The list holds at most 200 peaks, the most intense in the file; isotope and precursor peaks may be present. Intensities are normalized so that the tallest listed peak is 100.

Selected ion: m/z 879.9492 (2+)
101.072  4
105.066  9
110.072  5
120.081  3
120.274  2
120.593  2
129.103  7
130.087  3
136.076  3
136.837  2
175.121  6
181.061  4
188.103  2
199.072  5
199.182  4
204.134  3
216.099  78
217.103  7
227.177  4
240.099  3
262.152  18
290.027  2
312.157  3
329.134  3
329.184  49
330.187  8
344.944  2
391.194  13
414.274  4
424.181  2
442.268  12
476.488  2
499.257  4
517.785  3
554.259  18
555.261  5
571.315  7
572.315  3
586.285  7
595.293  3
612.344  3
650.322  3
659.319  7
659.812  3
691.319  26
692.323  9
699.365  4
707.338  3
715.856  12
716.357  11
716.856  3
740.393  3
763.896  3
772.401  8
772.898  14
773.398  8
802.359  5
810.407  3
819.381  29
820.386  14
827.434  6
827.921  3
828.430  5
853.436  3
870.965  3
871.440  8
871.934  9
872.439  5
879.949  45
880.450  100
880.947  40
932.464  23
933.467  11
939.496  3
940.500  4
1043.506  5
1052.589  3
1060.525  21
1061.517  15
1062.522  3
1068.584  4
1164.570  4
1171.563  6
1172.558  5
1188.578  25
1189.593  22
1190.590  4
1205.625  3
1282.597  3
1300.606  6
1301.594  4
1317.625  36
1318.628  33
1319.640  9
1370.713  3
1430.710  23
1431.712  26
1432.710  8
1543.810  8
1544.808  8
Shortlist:
  SQIIEQQIQHYESR | 99%
Modified residues: none; Monoisotopic mass: 1757.8697 Da; Backbone bonds with an ion: 12 of 13; Measured neutral mass: 1757.884 Da; Peptide ends: one end was not made by the enzyme; Residues the ladder does not order: S1-Q2
Assignments:
216.099 b2+
329.184 b3+
879.949 precursor++
1317.625 y10+
1318.628 y10+ 13C
819.381 y6+
691.319 y5+
1431.712 y11+ 13C
1188.578 y9+
932.464 y7+
1430.710 y11+
1060.525 y8+
554.259 y4+
262.152 y2+
772.898 y12++ 13C
820.386 y6+ 13C
391.194 y3+
715.856 y11++
442.268 b4+
933.467 y7+ 13C
716.357 y11++ 13C
1319.640 y10+ 13C2
692.323 y5+ 13C
871.934 precursor-NH3++ 13C
1543.810 y12+
871.440 precursor-NH3++
772.401 y12++
330.187 b3+ 13C
773.398 y12++ 13C2
1544.808 y12+ 13C
1432.710 y11+ 13C2
571.315 b5+
217.103 b2+ 13C
586.285 y9-NH3++
659.319 y10++
175.121 y1+
827.434 b7+
1171.563 y9-NH3+
1300.606 y10-NH3+
872.439 precursor-NH3++ 13C2
555.261 y4+ 13C
802.359 y6-NH3+
199.072 b2-NH3+
828.430 y13-NH3++ 13C
1043.506 y8-NH3+
1172.558 y9-NH3+ 13C
110.072 immonium H
227.177 internal II
940.500 b8+
699.365 b6+
1068.584 b9+
101.072 immonium Q
414.274 a4+
199.182 internal II-CO
499.257 internal IEQQ
312.157 b3-NH3+
827.921 y13-NH3++
716.856 y11++ 13C2
1205.625 b10+
136.076 immonium Y
650.322 y10-H2O++
572.315 b5+ 13C
763.896 y12-NH3++
810.407 b7-NH3+
707.338 y11-NH3++
188.103 a2+

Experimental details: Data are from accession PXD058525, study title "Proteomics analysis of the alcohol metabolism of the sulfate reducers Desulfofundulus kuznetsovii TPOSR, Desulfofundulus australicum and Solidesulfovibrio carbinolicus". Recorded for this sample: material: cells; genotype: wild type; treatment: electron donor: methanol; dose: 20 mM; medium: sulfate basal medium with cobalt and vitamin B12; time: mid-exponential phase. The proteins underwent trypsin digestion. Spectra from Orbitrap Exploris 480, fragmentation method HCD.